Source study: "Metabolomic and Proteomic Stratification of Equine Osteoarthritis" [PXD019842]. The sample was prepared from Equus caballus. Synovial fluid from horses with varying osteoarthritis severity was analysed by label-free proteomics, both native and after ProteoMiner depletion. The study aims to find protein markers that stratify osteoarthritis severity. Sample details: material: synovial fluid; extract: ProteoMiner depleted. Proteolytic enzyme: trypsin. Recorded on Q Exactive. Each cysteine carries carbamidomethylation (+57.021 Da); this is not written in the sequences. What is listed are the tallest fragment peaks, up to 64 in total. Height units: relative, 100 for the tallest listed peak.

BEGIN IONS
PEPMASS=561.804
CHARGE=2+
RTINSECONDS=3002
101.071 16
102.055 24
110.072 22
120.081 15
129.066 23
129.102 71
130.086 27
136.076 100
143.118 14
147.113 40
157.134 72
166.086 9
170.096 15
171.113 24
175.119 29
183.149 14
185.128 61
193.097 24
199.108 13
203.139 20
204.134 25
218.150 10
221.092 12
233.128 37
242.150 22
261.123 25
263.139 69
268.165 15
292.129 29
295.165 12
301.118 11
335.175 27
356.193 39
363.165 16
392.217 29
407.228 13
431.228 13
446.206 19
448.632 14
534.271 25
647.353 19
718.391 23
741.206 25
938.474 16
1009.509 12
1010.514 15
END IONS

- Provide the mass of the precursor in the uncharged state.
  The m/z less the proton mass (1.00728), all multiplied by 2, is 1121.593 Da.

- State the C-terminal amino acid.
  K = lysine.

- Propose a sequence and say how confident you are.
  IAGYALAQMGK, probability 99%

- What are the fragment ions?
  imm Q 101.071
internal-AG 129.066
y1-H2O 129.102
y1-NH3 130.086
imm Y 136.076
y1 147.113
a2 157.134
b2 185.128
internal-GY-CO 193.097
y2 204.134
internal-GY 221.092
b3 242.150
internal-AGY 292.129
y3 335.175
internal-AGYA 363.165
y4-NH3 446.206
y5 534.271
y6 647.353
y7 718.391
y9 938.474
y10 1009.509